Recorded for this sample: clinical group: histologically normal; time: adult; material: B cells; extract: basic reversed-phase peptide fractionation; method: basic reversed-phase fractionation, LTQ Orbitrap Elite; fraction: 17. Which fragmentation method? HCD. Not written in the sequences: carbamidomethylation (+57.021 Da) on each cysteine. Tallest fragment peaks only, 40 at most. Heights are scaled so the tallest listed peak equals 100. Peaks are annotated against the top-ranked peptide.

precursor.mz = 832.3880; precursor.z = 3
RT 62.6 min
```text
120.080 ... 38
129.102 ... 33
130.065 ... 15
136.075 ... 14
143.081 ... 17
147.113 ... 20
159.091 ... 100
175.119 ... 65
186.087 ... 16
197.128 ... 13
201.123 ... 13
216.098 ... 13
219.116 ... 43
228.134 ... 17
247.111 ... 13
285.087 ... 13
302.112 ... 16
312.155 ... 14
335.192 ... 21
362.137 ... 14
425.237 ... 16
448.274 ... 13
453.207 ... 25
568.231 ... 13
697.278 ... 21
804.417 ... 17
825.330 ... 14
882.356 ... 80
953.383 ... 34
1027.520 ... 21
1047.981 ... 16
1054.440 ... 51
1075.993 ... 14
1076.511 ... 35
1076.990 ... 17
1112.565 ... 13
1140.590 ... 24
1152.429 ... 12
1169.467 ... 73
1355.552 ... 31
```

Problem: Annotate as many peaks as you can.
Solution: [(175.119, "y1"), (453.207, "y3"), (568.231, "y4"), (697.278, "y5"), (825.330, "y6"), (882.356, "y7"), (953.383, "y8"), (1054.440, "y9"), (1169.467, "y10"), (1355.552, "y11"), (247.111, "b2"), (362.137, "b3"), (1027.520, "b10"), (1152.429, "y10-NH3"), (219.116, "a2"), (186.087, "internal-GQ"), (197.128, "internal-PV"), (228.134, "internal-NL"), (302.112, "internal-WD"), (136.075, "imm. Y"), (159.091, "imm. W")]

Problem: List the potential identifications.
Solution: M(+15.99)VDGKPVNLGLWDTAGQEDYDR (secure, 99%)

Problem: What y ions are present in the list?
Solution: y1, y3, y4, y5, y6, y7, y8, y9, y10 and y11.